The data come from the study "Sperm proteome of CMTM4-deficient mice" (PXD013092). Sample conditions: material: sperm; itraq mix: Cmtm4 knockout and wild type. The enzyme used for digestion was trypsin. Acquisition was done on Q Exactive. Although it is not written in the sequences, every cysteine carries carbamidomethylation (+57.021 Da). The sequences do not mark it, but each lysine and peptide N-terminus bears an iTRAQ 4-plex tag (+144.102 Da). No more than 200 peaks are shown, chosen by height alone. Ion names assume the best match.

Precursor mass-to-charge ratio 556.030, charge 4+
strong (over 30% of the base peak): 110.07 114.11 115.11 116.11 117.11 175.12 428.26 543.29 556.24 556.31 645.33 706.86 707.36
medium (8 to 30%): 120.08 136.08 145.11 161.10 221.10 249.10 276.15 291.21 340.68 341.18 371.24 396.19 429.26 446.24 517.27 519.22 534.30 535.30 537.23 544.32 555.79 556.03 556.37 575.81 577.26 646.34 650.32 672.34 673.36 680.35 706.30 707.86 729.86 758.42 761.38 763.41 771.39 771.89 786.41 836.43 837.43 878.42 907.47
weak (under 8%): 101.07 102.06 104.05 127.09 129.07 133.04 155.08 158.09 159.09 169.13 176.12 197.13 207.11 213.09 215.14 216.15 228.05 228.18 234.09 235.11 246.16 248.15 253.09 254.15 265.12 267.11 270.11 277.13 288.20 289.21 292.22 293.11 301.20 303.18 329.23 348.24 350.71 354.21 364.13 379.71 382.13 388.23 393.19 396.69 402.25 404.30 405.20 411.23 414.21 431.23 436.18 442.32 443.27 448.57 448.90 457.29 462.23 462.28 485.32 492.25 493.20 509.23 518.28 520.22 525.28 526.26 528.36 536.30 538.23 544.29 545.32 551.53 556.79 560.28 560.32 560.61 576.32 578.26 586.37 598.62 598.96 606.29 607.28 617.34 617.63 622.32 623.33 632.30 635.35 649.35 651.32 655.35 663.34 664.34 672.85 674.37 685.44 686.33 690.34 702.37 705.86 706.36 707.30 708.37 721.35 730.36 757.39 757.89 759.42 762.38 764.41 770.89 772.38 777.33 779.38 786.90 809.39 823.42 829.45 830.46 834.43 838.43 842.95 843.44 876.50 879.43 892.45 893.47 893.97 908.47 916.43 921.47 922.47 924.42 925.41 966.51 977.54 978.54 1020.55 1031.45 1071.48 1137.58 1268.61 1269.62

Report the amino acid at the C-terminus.
Arginine (R).

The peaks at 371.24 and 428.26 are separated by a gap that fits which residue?
Delta = 57.02; match: glycine (G) (residue mass 57.02).

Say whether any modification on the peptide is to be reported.
No.

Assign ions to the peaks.
102.06: immonium E, 104.05: immonium M, 110.07: immonium H, 114.11: reporter, 115.11: reporter, 116.11: reporter, 117.11: reporter, 120.08: immonium F, 127.09: GP-CO internal, 133.04: immonium C(cam), 145.11: cleaved tag, 155.08: GP internal, 158.09: y1-NH3, 169.13: PV-CO internal, 175.12: y1, 176.12: y1 isotope, 197.13: PV internal, 215.14: TL internal, 248.15: a1, 249.10: EH-H2O internal, 253.09: HD internal, 254.15: GPV internal, 267.11: EH internal, 270.11: DGP internal, 276.15: b1, 340.68: y6++, 341.18: y6++ isotope, 354.21: y3-NH3, 364.13: DEH-H2O internal, 371.24: y3, 382.13: DEH internal, 388.23: DK internal, 396.19: y7-H2O++, 396.69: y7-H2O++ isotope, 405.20: y7++, 411.23: y4-NH3, 428.26: y4, 429.26: y4 isotope, 436.18: b2, 448.57: y10+++, 448.90: y10+++ isotope, 509.23: a3, 519.22: b3-H2O, 520.22: b3-H2O isotope, 525.28: y5-H2O, 526.26: y5-NH3, 535.30: DKF internal, 536.30: DKF internal isotope, 537.23: b3, 538.23: b3 isotope, 543.29: y5, 551.53: p-H2O++++, 556.03: p++++, 560.28: b11+++, 560.61: b11+++ isotope, 575.81: b7++, 576.32: b7++ isotope, 598.62: b12+++, 598.96: b12+++ isotope, 617.63: b13+++, 622.32: a4, 632.30: b4-H2O, 649.35: b8++, 650.32: b4, 651.32: b4 isotope, 663.34: y10-H2O++, 664.34: KFDE internal, 672.34: y10++, 672.85: y10++ isotope, 680.35: y6, 706.86: b9++, 707.36: b9++ isotope, 707.86: b9++ 2nd isotope, 708.37: b9++ 3rd isotope, 721.35: y11-NH3++, 729.86: y11++, 730.36: y11++ isotope, 771.39: b10++, 771.89: b10++ isotope, 772.38: b10++ 2nd isotope, 786.41: y12++, 809.39: y7, 834.43: y13-NH3++, 842.95: y13++, 843.44: y13++ isotope, 878.42: b6, 879.43: b6 isotope, 893.47: y14++, 893.97: y14++ isotope, 924.42: y8, 1071.48: y9

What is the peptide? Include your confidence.
MCTLIDKFDEHDGPVR
Chance of being right: 99%

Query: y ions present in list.
y1, y3, y4, y5, y6, y7, y8, y9, y10, y11, y12, y13 and y14.